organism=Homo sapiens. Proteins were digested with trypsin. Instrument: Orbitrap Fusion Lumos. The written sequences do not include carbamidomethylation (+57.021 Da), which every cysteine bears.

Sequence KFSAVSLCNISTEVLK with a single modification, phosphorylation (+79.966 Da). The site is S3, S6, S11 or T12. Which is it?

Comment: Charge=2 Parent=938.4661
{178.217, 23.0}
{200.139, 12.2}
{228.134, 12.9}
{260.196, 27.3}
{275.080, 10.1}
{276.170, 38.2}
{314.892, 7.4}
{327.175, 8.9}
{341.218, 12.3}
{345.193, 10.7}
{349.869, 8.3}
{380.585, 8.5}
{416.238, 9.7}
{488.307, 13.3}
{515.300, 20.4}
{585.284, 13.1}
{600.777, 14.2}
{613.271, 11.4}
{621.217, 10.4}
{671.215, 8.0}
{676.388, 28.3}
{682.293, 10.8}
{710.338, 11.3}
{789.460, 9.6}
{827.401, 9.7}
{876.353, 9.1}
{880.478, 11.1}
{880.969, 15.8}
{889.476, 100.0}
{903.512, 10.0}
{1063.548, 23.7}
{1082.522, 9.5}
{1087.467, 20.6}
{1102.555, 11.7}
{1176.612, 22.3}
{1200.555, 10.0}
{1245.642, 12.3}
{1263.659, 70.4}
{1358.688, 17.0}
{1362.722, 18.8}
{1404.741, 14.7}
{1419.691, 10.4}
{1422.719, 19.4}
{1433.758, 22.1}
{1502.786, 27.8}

So it is S3: KFS[+79.9663]AVSLCNISTEVLK. Evidence: y11 at 1263.659, y12 at 1362.722 and y13 at 1433.758. Fits S3. Does not fit S6. For y6 at 676.388, y9 at 1063.548 and y11 at 1263.659, S3 gives a match and placement on S11 gives none. A fit to y6 at 676.388, y9 at 1063.548 and y11 at 1263.659 is obtained with S3 and not with T12.

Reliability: very high, 98%
Fragment ions:
mz,ion
260.20,y2
488.31,y4
676.39,y6
789.46,y7
903.51,y8
1063.55,y9
1176.61,y10
1263.66,y11
1362.72,y12
1433.76,y13
276.17,b2
613.27,b5
1087.47,b9
1200.56,b10
600.78,b10^2+
1245.64,y11-H2O
1502.79,y14-H3PO4
345.19,b3-H3PO4
515.30,b5-H3PO4
682.29,b6-H2O
1102.56,b10-H3PO4
1419.69,b13-H3PO4
710.34,b13-H3PO4^2+
889.48,parent-H3PO4^2+
200.14,internal-NI-CO
228.13,internal-NI
275.08,internal-CN